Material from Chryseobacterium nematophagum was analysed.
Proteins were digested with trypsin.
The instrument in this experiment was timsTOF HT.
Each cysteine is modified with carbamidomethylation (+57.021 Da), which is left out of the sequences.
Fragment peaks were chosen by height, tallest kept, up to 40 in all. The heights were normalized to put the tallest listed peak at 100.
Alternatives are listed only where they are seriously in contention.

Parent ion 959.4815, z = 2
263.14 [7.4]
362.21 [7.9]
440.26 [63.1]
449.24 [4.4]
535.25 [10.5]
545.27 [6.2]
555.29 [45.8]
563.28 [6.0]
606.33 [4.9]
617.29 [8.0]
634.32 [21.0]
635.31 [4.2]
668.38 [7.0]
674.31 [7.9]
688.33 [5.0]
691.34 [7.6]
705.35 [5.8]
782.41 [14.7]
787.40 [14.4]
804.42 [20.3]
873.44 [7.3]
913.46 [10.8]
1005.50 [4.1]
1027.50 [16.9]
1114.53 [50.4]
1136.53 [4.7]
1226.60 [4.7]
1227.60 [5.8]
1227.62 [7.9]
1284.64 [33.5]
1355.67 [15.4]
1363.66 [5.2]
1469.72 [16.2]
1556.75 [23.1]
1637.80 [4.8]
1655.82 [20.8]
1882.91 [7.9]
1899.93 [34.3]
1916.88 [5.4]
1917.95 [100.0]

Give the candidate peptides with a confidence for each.
- VYVSNAGLSNMNIN(+0.98)PAPR: confident, 99%

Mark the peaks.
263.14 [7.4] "b2"
362.21 [7.9] "b3"
440.26 [63.1] "y4"
449.24 [4.4] "b4"
535.25 [10.5] "unassigned"
545.27 [6.2] "b5-H2O"
555.29 [45.8] "y5"
563.28 [6.0] "b5"
606.33 [4.9] "a6"
617.29 [8.0] "b6-NH3"
634.32 [21.0] "b6"
635.31 [4.2] "unassigned"
668.38 [7.0] "y6"
674.31 [7.9] "b7-NH3"
688.33 [5.0] "unassigned"
691.34 [7.6] "b7"
705.35 [5.8] "unassigned"
782.41 [14.7] "y7"
787.40 [14.4] "b8-NH3"
804.42 [20.3] "b8"
873.44 [7.3] "b9-H2O"
913.46 [10.8] "y8"
1005.50 [4.1] "b10"
1027.50 [16.9] "y9"
1114.53 [50.4] "y10"
1136.53 [4.7] "unassigned"
1226.60 [4.7] "unassigned"
1227.60 [5.8] "unassigned"
1227.62 [7.9] "y11"
1284.64 [33.5] "y12"
1355.67 [15.4] "y13"
1363.66 [5.2] "b13"
1469.72 [16.2] "y14"
1556.75 [23.1] "y15"
1637.80 [4.8] "y16-H2O"
1655.82 [20.8] "y16"
1882.91 [7.9] "unassigned"
1899.93 [34.3] "unassigned"
1916.88 [5.4] "unassigned"
1917.95 [100.0] "precursor"

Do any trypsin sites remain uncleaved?
The peptide contains none.

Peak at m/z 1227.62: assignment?
What appears at m/z 1227.62 is y11, namely the last 11 residues (LSNMNINPAPR), charge 1+.